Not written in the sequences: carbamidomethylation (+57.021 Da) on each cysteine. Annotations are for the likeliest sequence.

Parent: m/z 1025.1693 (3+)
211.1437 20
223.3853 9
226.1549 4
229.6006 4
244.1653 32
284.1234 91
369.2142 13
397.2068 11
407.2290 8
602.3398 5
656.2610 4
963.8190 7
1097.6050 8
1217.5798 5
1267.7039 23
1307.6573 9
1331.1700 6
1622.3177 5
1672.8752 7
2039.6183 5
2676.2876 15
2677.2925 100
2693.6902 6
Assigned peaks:
244.1653 y2 +PK
407.2290 y3 +Y
1097.6050 y9
1267.7039 y11 +GL
2677.2925 y25
284.1234 b3 +DAP
397.2068 b4 +L
226.1549 y2-18
369.2142 a4
211.1437 internal PL
Sequence: DAPLPASM[Oxidation]QAHEEAAGDVGLAAYEKKYPK (60%)
Precursor neutral mass: 3072.486 Da

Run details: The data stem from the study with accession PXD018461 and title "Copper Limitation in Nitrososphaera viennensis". Organism of origin: Nitrososphaera viennensis EN76. Experimental condition: strain: EN76; material: cells; treatment: copper limitation (TETA chelator); time: 13 days; extract: TRIzol protein extract. For digestion, trypsin was used. Note that the instrument was Q Exactive Plus. Processing: isotope clusters collapsed and converted to charge 1; other peaks left as measured.